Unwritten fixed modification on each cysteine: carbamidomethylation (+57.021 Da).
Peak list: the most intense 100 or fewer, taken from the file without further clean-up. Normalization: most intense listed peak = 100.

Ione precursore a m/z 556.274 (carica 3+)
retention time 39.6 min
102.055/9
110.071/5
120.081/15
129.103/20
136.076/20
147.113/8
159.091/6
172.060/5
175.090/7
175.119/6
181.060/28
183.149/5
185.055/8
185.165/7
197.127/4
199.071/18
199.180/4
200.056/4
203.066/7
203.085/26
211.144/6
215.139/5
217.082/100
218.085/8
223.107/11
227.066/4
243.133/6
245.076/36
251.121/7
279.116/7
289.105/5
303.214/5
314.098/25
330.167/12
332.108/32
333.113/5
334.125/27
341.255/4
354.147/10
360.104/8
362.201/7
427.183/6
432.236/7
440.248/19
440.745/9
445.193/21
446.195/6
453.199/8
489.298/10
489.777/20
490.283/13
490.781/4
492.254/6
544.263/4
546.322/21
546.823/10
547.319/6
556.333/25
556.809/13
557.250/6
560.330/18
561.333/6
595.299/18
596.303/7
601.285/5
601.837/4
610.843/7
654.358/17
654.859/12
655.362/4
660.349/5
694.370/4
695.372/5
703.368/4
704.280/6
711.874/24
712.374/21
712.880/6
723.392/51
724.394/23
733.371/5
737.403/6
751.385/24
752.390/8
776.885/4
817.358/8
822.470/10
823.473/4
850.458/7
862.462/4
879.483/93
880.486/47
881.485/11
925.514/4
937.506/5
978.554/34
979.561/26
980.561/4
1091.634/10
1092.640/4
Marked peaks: imm(E) (102.06), y1-H2O (129.10), imm(Y) (136.08), y1 (147.11), imm(W) (159.09), internal-DS-H2O (185.06), internal-DS (203.07), internal-EL-CO (215.14), a2 (217.08), a2 M+1 (218.09), b2-H2O (227.07), internal-EL (243.13), b2 (245.08), y2 (303.21), internal-SEL (330.17), a3 (332.11), a3 M+1 (333.11), b3 (360.10), y5++ (362.20), y7++ (440.25), y7++ M+1 (440.75), internal-DSEL (445.19), internal-DSEL M+1 (446.20), y3 (489.30), y8++ (489.78), y8++ M+1 (490.28), y8++ M+2 (490.78), y9++ (546.32), y9++ M+1 (546.82), y4 (560.33), y4 M+1 (561.33), y10-H2O++ (601.84), y10++ (610.84), y11++ (654.36), y11++ M+1 (654.86), y11++ M+2 (655.36), y12-NH3++ (703.37), y12++ (711.87), y12++ M+1 (712.37), y12++ M+2 (712.88), y5 (723.39), y5 M+1 (724.39), y6 (822.47), y6 M+1 (823.47), y7-NH3 (862.46), y7 (879.48), y7 M+1 (880.49), y7 M+2 (881.49), y8 (978.55), y8 M+1 (979.56), y8 M+2 (980.56), y9 (1091.63), y9 M+1 (1092.64)
Top hit: DEDSELVGVYAWRK
Reliability: confident, 99%
Other contenders: none found
Calculated monoisotopic mass: 1665.7999 Da
Explained intensity: 67%
Bond coverage: 12 of 13
Precursor neutral mass: 1665.800 Da
Order not shown by the fragments: D1-E2

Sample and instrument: Sample details: run type: standard. For these spectra the fragmentation method was HCD. The sample consists of synthetic peptides.